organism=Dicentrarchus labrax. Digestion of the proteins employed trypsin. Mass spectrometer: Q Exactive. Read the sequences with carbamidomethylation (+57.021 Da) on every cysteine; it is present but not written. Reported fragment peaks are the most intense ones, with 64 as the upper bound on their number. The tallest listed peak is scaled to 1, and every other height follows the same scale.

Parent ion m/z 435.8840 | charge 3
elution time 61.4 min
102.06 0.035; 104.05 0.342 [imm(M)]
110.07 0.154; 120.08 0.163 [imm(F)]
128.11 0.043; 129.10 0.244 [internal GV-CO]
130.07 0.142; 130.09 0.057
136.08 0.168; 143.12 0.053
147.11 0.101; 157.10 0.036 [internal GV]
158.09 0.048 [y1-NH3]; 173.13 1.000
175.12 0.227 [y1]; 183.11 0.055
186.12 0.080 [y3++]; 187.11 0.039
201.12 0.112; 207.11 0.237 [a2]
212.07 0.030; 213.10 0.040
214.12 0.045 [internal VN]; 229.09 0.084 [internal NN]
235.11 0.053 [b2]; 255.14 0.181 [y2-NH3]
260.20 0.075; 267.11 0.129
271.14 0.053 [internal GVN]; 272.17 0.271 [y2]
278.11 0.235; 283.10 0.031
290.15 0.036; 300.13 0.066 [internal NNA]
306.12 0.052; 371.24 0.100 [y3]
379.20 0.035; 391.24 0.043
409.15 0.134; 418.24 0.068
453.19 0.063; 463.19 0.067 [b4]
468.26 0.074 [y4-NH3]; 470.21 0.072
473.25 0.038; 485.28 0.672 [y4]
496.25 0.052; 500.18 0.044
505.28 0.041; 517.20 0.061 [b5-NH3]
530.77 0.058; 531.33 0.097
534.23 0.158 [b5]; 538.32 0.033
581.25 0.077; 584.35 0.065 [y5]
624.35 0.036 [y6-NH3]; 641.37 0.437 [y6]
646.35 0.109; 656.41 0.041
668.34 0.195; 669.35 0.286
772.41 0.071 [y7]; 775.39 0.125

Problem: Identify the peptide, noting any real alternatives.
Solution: SFNNAMGVNVPR (0.99)

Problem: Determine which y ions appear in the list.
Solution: y1, y2, y3, y4, y5, y6 and y7.

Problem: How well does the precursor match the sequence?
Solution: Using the theoretical m/z of 435.8838, one obtains an error of +0.5 ppm.